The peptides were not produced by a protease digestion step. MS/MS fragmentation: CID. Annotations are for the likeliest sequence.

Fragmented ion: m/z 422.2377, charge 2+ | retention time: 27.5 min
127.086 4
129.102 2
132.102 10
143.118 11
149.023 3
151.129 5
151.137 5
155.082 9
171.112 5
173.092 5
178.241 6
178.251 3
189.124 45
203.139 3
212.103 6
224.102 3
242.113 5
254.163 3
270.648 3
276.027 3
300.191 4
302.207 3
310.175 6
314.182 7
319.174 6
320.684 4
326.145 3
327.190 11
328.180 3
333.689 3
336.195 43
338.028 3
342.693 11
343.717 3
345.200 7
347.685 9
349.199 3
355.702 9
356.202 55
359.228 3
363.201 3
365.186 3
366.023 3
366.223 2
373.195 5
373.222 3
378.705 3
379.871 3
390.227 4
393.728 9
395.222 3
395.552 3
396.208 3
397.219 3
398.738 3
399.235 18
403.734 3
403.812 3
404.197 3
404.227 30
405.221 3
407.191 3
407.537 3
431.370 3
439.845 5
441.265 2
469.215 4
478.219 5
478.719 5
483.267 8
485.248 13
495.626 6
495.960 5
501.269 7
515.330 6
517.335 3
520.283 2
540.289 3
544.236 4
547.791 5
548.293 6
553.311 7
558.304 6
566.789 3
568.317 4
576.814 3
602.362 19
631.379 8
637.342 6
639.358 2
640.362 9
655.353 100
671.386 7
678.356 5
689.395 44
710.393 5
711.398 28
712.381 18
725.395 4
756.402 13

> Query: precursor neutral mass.
It is 842.461 Da, since (m/z − 1.00728) × 2 gives that value.

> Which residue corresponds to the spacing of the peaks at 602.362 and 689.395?
Difference 87.033, in line with serine (S) (residue mass 87.032).

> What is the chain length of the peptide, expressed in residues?
9 residues long.

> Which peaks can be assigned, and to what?
mz,ion
127.09,a2
132.10,y1
155.08,b2
171.11,y2-H2O
189.12,y2
224.10,b3-H2O
242.11,b3
302.21,y3
319.17,b7-H2O++
328.18,b7++
336.20,y7-H2O++
345.20,y7++
347.69,b8-H2O++
359.23,y4
393.73,y8++
485.25,b5
515.33,y5
602.36,y6
637.34,b7-H2O
655.35,b7
671.39,y7-H2O
689.40,y7
712.38,b8

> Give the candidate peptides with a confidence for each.
GPSSRGIGL (0.99)

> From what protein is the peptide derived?
Decreased expression in renal and prostate cancer protein (DERPC, P0CG12), residues 318 to 326.

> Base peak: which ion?
The ion at m/z 655.353 is b7, corresponding to the first 7 residues (GPSSRGI), charge 1+.